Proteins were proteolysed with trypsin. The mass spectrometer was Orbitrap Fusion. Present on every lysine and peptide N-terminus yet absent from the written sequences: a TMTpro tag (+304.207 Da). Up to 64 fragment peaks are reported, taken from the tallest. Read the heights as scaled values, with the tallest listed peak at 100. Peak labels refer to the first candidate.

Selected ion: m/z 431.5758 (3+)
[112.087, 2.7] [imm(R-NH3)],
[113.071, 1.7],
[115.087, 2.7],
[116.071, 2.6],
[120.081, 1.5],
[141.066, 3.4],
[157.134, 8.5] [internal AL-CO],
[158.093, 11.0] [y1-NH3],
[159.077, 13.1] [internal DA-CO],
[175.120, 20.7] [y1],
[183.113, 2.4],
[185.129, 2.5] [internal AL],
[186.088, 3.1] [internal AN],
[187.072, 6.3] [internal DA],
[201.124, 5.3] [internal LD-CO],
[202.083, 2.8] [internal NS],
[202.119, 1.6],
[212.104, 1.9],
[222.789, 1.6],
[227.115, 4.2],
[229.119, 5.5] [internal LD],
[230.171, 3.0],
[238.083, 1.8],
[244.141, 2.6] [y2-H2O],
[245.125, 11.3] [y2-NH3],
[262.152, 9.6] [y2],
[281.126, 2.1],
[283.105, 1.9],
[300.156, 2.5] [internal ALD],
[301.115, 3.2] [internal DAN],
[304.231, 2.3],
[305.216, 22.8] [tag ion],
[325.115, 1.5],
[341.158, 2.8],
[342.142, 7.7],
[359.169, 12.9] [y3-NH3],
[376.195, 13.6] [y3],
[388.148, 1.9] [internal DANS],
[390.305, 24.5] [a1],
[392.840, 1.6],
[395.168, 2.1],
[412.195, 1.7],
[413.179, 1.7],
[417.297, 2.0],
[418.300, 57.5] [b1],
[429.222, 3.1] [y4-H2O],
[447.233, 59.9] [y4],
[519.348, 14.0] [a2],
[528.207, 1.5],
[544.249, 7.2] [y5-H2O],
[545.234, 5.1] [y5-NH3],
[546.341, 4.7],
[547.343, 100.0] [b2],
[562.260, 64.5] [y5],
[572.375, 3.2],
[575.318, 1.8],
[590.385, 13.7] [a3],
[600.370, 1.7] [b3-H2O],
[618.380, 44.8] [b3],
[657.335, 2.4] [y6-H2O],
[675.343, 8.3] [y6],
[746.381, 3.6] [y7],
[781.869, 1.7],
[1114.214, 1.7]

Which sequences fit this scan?
LEALDANSR, almost certain

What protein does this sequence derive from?
Clathrin light chain A (Clta, O08585), residues 120 to 128.

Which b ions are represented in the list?
b1, b2 and b3.

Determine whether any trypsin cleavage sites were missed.
None present.

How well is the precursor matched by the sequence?
That is an error of -0.1 ppm, since the calculated m/z is 431.5758.